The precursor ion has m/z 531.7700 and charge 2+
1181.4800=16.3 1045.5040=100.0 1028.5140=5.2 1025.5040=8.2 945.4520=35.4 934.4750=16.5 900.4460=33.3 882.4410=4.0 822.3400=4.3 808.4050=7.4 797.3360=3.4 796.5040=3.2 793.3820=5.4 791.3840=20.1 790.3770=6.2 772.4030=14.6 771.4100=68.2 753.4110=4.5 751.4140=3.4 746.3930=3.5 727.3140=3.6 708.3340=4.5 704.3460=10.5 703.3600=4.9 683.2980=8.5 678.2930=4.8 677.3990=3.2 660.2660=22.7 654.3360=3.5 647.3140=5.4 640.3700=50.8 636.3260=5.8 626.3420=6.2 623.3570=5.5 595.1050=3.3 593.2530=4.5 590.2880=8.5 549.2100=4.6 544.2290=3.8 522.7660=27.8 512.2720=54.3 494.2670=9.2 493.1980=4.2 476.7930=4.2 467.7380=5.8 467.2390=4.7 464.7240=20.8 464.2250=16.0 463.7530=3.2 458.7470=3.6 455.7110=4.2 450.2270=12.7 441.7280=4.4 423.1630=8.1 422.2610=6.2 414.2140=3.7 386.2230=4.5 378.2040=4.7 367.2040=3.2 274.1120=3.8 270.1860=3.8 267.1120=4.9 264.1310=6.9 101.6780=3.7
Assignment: QYMKGLSHV, probability 99%
Modified residues: none
Share of listed intensity explained: 53%
Cleavages seen: 6 of 8
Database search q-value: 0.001
Species: Homo sapiens
Measured neutral mass: 1061.525 Da
Order taken from the database: G5-S7
Fragment ions:
771.4100 y7
512.2720 y5
640.3700 y6
945.4520 b8
522.7660 parent-H2O++
464.7240 b8-NH3++
791.3840 b7-NH3
934.4750 y8
464.2250 b8-H2O++
772.4030 y7 13C
704.3460 b6-NH3
494.2670 y5-H2O
423.1630 b3
808.4050 b7
264.1310 a2
790.3770 b7-H2O
467.7380 y8++
623.3570 y6-NH3
703.3600 b6-H2O
753.4110 y7-H2O
274.1120 b2-H2O

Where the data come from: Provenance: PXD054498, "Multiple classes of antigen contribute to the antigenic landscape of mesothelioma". The material is from Homo sapiens. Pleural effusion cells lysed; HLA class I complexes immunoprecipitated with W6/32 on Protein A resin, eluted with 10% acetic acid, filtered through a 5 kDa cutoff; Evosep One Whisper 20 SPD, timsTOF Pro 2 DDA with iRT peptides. No digest: the peptides were measured without adding a protease. Run on Bruker Daltonics timsTOF series.